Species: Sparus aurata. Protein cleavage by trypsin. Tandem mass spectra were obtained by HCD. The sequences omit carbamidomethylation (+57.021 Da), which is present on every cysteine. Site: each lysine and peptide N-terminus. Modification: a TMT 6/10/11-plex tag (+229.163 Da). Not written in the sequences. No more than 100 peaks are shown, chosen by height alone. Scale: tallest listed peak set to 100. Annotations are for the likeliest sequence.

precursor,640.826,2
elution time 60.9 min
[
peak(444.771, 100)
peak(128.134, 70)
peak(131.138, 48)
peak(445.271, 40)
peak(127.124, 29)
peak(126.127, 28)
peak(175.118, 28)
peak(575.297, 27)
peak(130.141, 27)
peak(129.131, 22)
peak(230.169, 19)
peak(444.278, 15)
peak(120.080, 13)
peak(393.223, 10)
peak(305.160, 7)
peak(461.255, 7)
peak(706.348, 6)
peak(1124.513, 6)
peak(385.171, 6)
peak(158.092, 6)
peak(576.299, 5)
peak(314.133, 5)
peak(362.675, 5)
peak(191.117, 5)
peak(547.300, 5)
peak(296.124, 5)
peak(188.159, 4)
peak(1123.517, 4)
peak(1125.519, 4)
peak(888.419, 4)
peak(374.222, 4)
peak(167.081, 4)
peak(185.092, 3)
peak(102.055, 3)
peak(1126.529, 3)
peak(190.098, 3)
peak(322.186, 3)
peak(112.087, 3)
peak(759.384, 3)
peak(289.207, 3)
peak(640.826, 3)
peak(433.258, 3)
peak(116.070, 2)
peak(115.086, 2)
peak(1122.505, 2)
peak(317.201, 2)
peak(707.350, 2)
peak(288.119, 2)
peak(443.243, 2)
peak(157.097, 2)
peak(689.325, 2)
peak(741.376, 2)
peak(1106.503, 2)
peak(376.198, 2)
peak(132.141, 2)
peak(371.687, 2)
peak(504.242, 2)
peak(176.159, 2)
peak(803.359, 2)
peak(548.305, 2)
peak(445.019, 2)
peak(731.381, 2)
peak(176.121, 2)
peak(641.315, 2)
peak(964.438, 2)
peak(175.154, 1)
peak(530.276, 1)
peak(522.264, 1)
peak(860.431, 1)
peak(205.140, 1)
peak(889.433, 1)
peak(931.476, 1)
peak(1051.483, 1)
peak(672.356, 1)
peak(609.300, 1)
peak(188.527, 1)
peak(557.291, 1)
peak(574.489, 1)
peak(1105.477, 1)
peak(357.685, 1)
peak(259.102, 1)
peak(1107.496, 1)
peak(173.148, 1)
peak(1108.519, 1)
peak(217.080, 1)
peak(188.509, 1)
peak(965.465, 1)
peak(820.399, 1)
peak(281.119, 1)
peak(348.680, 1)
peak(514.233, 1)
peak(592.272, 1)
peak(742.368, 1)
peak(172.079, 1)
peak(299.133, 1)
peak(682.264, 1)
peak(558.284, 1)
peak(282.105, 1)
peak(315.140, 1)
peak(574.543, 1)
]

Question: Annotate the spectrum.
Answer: 102.06 immonium E; 112.09 immonium R-NH3; 120.08 immonium F; 126.13 tag reporter; 127.12 tag reporter; 128.13 tag reporter; 129.13 tag reporter; 130.14 tag reporter; 131.14 tag reporter; 132.14 tag reporter M+1; 158.09 y1-NH3; 175.12 y1; 176.12 y1 M+1; 230.17 whole tag; 259.10 internal GSN; 281.12 internal SNP-H2O; 288.12 internal SEA; 289.21 a1; 296.12 internal PSE-H2O; 299.13 internal SNP; 314.13 internal PSE; 315.14 internal PSE M+1; 317.20 b1; 322.19 y2; 374.22 b2; 376.20 y3-NH3; 385.17 internal PSEA; 393.22 y3; 433.26 a3; 443.24 b3-H2O; 461.26 b3; 522.26 y4; 547.30 a4; 548.31 a4 M+1; 557.29 b4-H2O; 575.30 b4; 576.30 b4 M+1; 592.27 y5-NH3; 609.30 y5; 640.83 precursor++; 672.36 b5; 689.33 y6-NH3; 706.35 y6; 707.35 y6 M+1; 731.38 a6; 741.38 b6-H2O; 742.37 b6-NH3; 759.38 b6; 803.36 y7-NH3; 820.40 y7; 860.43 a7; 888.42 b7; 889.43 b7 M+1; 964.44 y9

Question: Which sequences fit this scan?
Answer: SGSNPSEAFR (99%)

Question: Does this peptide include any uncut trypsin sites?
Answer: None were missed.

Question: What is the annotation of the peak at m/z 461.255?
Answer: Identity of m/z 461.255: b3 - the first 3 residues (SGS), charge 1+.

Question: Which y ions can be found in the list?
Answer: y1, y2, y3, y4, y5, y6, y7 and y9.